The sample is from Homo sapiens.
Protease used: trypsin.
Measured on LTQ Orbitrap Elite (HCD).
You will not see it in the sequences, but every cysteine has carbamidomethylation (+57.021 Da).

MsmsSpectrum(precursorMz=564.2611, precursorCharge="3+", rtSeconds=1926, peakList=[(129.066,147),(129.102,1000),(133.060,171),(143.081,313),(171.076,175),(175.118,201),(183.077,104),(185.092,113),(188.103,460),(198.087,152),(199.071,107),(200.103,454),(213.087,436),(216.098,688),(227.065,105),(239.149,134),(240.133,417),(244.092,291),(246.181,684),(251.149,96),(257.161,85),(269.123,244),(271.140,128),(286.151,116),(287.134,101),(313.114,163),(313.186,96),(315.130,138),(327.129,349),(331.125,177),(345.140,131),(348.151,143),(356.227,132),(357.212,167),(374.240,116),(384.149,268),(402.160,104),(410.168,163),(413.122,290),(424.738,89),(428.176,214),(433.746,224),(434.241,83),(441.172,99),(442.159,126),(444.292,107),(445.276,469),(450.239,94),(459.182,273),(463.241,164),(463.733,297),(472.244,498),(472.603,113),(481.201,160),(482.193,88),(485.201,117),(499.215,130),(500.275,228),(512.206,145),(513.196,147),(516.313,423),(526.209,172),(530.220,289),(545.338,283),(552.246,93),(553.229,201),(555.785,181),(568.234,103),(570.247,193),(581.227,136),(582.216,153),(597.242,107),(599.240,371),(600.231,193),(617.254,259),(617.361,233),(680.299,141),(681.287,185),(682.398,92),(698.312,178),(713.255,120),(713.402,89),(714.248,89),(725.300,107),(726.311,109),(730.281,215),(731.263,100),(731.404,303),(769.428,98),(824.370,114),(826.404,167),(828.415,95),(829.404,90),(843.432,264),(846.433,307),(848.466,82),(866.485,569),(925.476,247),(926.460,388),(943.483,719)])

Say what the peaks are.
246.181	y2 +KV
374.240	y3 +Q
445.276	y4 +A
516.313	y5 +A
617.361	y6 +T
731.404	y7 +N
846.433	y8 +D
943.483	y9 +P
472.244	y9++
216.098	b2 +NT
331.125	b3 +D
459.182	b4 +Q
530.220	b5 +A
617.254	b6 +S
356.227	y3-H2O
357.212	y3-NH3
828.415	y8-H2O
829.404	y8-NH3
925.476	y9-H2O
926.460	y9-NH3
463.241	y9-H2O++
463.733	y9-NH3++
198.087	b2-H2O
199.071	b2-NH3
313.114	b3-H2O
441.172	b4-H2O
442.159	b4-NH3
512.206	b5-H2O
513.196	b5-NH3
599.240	b6-H2O
600.231	b6-NH3
730.281	b7-H2O
731.263	b7-NH3
188.103	a2
143.081	int(AA)
185.092	int(PD-CO)
200.103	int(QA)
213.087	int(PD)
244.092	int(DQ)
257.161	int(QK)
269.123	int(QAS-H2O)
271.140	int(AAQ)
287.134	int(QAS)
315.130	int(DQA)
327.129	int(PDN)
345.140	int(TDQ)
402.160	int(DQAS)
428.176	int(PDNT)
499.215	int(PDNTA)
570.247	int(PDNTAA)

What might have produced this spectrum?
NTDQASMPDNTAAQKV
Match confidence: 0.99

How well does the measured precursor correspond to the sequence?
We calculate m/z 564.2615, so the error is -0.8 ppm.